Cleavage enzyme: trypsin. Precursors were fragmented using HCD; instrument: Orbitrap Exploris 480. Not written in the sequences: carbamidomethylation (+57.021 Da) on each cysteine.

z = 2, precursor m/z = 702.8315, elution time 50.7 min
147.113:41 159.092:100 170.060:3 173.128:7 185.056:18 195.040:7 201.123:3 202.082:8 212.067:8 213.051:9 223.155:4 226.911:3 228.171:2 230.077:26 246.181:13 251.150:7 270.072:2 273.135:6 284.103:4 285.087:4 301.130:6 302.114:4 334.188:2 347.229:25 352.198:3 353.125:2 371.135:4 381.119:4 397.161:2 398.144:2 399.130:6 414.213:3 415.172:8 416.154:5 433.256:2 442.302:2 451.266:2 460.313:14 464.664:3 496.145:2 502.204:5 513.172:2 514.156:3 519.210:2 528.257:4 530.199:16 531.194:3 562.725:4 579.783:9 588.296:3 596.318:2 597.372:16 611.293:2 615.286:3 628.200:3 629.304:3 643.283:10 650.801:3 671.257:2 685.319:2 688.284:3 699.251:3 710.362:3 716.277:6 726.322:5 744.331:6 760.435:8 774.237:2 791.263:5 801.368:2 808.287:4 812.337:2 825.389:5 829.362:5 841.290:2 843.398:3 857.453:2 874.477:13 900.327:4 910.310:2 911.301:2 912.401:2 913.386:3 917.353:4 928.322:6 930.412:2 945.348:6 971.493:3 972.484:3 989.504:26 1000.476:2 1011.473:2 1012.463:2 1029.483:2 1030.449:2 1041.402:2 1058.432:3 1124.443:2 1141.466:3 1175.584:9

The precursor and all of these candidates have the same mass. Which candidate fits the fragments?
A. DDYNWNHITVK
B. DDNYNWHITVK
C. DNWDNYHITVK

The answer is DNWDNYHITVK, option C. The b and y ions that match come to 8 for A, 8 for B and 15 for C.

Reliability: 99%
Peaks accounted for:
147.113 → y1
246.181 → y2
347.229 → y3
460.313 → y4
597.372 → y5
760.435 → y6
874.477 → y7
989.504 → y8
1175.584 → y9
588.296 → y9(2+)
230.077 → b2
416.154 → b3
808.287 → b6
945.348 → b7
1058.432 → b8
228.171 → y2-H2O
442.302 → y4-H2O
857.453 → y7-NH3
971.493 → y8-H2O
972.484 → y8-NH3
579.783 → y9-NH3(2+)
212.067 → b2-H2O
213.051 → b2-NH3
398.144 → b3-H2O
399.130 → b3-NH3
513.172 → b4-H2O
514.156 → b4-NH3
628.200 → b5-NH3
791.263 → b6-NH3
928.322 → b7-NH3
464.664 → b7-NH3(2+)
1041.402 → b8-NH3
1141.466 → b9-H2O
202.082 → a2
917.353 → a7
173.128 → internal TV-CO
201.123 → internal TV
223.155 → internal HI-CO
251.150 → internal HI
273.135 → internal NW-CO
301.130 → internal NW
302.114 → internal WD
334.188 → internal HIT-H2O
352.198 → internal HIT
414.213 → internal YHI
415.172 → internal NYH
451.266 → internal HITV
528.257 → internal NYHI
530.199 → internal NWDN
159.092 → W immonium